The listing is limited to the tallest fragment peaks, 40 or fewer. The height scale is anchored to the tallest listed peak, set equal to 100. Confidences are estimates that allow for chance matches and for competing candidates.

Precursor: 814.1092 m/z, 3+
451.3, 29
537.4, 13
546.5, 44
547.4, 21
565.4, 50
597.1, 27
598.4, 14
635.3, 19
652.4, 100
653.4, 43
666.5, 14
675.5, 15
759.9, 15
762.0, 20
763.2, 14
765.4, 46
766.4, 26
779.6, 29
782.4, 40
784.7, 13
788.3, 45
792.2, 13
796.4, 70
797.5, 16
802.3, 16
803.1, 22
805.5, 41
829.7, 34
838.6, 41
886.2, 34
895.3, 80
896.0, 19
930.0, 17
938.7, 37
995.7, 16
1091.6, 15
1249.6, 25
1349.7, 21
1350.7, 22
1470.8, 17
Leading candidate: SDQQAQVHQLLTPASAISNK[+304.2071], probability 0.90
PTMs: a TMTpro tag on K20; Chemical formula: C98[13C]7H175N29[15N]2O35; Backbone bonds with an ion: 7 of 19; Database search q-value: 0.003; From protein: Trinucleotide repeat-containing gene 6A protein (TNRC6A, Q8NDV7); Protein positions: 1033-1052; Protein's organism: Homo sapiens
Fragment assignments: 451.3 is y1, 565.4 is y2, 652.4 is y3, 765.4 is y4, 1091.6 is y8, 546.5 is y8 2+, 597.1 is y9 2+, 1349.7 is b12, 675.5 is b12 2+, 803.1 is b15 2+, 838.6 is b16 2+, 895.3 is b17 2+, 938.7 is b18 2+, 995.7 is b19 2+, 635.3 is y3-NH3, 666.5 is b12-H2O 2+, 886.2 is b17-H2O 2+, 766.4 is y4 13C, 1350.7 is b12 13C

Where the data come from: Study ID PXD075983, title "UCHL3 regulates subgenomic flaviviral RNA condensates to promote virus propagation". organism=Homo sapiens. The sample: strain: HEK293; material: streptavidin pulldown of cell lysate; extract: biotinylated proteins (BASU proximity labelling, streptavidin enrichment); mixed conditions: ZIKV sfRNA-BoxB or control RNA motif, Zika virus or mock infection. Proteolytic enzyme: trypsin. Instrument = Q Exactive HF; fragmentation = CID. Fragments were measured at unit resolution, so match them within 0.5 m/z.